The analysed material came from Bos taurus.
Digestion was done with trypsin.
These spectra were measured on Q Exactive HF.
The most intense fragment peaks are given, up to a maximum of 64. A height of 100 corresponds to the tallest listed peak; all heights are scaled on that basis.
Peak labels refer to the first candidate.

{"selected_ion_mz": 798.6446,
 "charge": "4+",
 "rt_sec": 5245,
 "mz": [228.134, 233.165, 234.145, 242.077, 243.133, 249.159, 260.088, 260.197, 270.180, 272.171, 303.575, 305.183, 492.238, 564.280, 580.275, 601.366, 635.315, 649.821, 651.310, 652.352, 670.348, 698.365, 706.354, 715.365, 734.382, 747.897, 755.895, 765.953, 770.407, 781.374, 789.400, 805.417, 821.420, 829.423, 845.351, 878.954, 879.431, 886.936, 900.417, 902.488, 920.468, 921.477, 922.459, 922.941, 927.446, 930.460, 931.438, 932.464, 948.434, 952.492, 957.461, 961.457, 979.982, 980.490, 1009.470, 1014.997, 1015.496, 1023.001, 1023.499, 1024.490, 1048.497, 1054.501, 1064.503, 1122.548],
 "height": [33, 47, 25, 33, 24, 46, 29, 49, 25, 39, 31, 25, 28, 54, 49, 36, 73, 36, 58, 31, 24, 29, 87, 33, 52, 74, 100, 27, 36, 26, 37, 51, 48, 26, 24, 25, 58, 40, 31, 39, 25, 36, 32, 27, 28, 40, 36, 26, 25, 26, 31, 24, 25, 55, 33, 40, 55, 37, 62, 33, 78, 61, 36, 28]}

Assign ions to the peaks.
234.15 is y2, 305.18 is y3, 564.28 is y6, 635.32 is y7, 734.38 is y8, 805.42 is y9, 1048.50 is y11, 789.40 is b7, 492.24 is b9^2, 1054.50 is b10, 649.82 is b12^2, 706.35 is b13^2, 755.90 is b14^2, 829.42 is b15^2, 886.94 is b16^2, 930.46 is b17^2, 1023.00 is b19^2, 715.37 is b20^3, 957.46 is b18-NH3^2, 228.13 is int. LGG, 1023.50 is b19^2 iso1

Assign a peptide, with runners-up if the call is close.
RVSM(+15.99)ELGGHAPFIVFDSANVDQAVAGAMASK (99%)

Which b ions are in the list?
b7, b9, b10, b12, b13, b14, b15, b16, b17, b19 and b20.